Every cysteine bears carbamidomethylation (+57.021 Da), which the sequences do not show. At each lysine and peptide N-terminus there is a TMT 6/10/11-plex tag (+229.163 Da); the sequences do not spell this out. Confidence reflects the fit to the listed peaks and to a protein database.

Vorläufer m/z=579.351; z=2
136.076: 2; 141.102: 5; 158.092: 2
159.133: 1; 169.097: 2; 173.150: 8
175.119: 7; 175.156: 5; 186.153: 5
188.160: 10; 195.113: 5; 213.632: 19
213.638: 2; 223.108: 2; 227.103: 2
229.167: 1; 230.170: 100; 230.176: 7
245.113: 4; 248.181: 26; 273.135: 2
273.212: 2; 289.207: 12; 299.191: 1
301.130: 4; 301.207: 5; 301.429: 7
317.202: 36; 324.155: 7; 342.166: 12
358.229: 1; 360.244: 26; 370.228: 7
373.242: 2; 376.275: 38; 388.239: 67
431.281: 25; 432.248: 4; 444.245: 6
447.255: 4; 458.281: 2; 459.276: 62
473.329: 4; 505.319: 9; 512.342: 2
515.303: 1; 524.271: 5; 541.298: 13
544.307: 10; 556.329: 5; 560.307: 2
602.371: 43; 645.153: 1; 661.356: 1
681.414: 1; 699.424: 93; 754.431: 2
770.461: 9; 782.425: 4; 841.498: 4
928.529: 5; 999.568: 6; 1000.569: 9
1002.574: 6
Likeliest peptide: SAAPPEK (0.99)
Molecular formula: C46[13C]8H90N10[15N]2O15; Theoretical neutral mass: 1156.6858 Da; Share of listed intensity explained: 72%; Bonds covered: 6 of 6; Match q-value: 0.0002
Interpreted peaks: 376.275 [y1 +K], 505.319 [y2 +E], 602.371 [y3 +P], 699.424 [y4 +P], 770.461 [y5 +A], 841.498 [y6 +A], 317.202 [b1 +S], 388.239 [b2 +A], 459.276 [b3 +A], 556.329 [b4 +P], 782.425 [b6 +PE], 681.414 [y4-H2O], 370.228 [b2-H2O], 289.207 [a1], 360.244 [a2], 431.281 [a3], 754.431 [a6], 141.102 [int. AP-CO], 169.097 [int. AP], 195.113 [int. PP], 227.103 [int. PE], 324.155 [int. PPE], 230.170 [intact tag]

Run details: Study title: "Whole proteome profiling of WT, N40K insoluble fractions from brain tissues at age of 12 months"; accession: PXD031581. Organism: Mus musculus. Recorded for this sample: run type: fraction series; material: hippocampus; time: 12 months of age; extract: RIPA-insoluble fraction (8 M urea, 2% SDS); tmt mix: wild type and N40K transgenic; fraction: 36. Proteins were proteolysed with trypsin. Tandem mass spectra were obtained on Q Exactive HF by means of HCD fragmentation.